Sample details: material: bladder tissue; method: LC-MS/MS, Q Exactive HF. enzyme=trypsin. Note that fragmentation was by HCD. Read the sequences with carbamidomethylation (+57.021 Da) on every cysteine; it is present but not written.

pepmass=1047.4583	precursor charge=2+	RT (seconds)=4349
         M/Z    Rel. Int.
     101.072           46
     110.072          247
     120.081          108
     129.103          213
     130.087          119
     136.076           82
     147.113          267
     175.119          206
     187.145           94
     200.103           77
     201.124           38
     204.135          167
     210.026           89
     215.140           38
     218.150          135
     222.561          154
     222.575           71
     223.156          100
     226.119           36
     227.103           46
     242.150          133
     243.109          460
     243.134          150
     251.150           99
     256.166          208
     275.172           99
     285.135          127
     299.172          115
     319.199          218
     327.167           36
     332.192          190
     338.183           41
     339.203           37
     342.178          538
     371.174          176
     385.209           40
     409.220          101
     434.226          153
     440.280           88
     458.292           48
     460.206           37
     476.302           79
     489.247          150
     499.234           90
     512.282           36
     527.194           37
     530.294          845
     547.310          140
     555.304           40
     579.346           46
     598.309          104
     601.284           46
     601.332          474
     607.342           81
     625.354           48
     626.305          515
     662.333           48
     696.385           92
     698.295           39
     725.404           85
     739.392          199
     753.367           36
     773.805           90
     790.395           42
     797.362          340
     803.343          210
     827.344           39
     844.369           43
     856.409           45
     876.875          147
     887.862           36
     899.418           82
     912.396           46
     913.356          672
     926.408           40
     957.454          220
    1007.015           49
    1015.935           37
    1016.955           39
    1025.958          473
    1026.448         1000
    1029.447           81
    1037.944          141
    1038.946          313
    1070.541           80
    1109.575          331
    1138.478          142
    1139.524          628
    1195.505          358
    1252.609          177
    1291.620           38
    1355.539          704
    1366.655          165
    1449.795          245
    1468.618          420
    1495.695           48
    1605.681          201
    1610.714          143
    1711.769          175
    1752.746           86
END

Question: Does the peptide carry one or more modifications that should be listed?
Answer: Yes. The peptide carries the following: carbamylation on the N-terminus.

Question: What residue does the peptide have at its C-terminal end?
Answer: Arginine (R).

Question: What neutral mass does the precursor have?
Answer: 2092.902 Da, obtained as 2 × (m/z − 1.00728).

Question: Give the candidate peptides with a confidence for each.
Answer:
#1 [Carbamyl]-AQVFHICGPEDVCEAYR	0.99

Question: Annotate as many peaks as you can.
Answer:
1355.54: y11
342.18: b3
626.31: b5
243.11: b2
1468.62: y12
1195.51: y10
797.36: y6
1038.95: precursor-NH3++
110.07: immonium H
803.34: y13++
175.12: y1
1605.68: y13
739.39: b6
489.25: b4
876.88: y14++
1138.48: y9
120.08: immonium F
598.31: a5
409.22: y3
1752.75: y14
899.42: b7
136.08: immonium Y
101.07: immonium Q
912.40: y7
338.18: y2
926.41: y15++
698.30: y5

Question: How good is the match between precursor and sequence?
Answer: A theoretical m/z of 1047.4620 puts the error at -3.6 ppm.

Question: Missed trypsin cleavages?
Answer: Zero missed sites.